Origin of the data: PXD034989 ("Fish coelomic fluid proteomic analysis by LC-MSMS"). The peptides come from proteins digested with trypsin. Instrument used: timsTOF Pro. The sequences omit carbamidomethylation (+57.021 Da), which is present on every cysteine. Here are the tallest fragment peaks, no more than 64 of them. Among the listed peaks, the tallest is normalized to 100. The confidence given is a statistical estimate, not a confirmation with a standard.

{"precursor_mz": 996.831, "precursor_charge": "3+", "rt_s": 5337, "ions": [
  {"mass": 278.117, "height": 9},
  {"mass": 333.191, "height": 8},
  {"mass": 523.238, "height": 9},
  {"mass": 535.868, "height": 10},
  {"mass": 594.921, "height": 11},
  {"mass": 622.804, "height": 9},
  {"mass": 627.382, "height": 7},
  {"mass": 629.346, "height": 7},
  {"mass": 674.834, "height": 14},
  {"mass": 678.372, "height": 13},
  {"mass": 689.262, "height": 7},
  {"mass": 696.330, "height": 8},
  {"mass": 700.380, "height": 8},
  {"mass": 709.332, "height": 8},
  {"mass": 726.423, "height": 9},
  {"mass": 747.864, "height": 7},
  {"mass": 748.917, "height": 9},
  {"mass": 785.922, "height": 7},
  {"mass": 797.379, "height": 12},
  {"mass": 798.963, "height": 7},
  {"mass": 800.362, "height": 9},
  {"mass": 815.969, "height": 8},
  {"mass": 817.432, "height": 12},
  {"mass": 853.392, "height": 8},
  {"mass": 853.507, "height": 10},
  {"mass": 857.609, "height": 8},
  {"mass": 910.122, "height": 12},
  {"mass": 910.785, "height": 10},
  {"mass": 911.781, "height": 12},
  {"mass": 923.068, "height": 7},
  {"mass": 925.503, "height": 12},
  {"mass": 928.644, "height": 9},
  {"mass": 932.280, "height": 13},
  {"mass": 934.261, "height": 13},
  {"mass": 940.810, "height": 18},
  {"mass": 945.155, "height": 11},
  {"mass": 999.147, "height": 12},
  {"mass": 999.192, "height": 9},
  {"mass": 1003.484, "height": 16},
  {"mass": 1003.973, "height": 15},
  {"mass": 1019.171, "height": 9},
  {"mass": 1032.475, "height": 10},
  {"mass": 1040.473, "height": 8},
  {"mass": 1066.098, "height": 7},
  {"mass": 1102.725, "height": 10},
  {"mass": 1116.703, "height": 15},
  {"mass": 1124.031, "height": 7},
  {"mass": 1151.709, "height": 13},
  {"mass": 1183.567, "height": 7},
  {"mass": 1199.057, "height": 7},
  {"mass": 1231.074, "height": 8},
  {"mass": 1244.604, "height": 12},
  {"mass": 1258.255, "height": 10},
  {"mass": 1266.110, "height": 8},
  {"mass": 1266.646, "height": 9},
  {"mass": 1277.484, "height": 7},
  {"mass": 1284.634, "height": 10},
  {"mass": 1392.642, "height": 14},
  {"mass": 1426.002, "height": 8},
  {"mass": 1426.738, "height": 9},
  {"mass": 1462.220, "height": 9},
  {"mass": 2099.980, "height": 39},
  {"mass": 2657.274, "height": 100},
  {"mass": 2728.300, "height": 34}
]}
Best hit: FIAPVVDFPPHFPNTGNLQDICQFSK 60%
Precursor neutral mass: 2987.471 Da
Matched peaks:
m/z 2099.980: y18
m/z 1124.031: y19^2 +F
m/z 1231.074: y21^2 +VD
m/z 2657.274: y23 +PV
m/z 2728.300: y24 +A
m/z 627.382: b6
m/z 1392.642: y12-H2O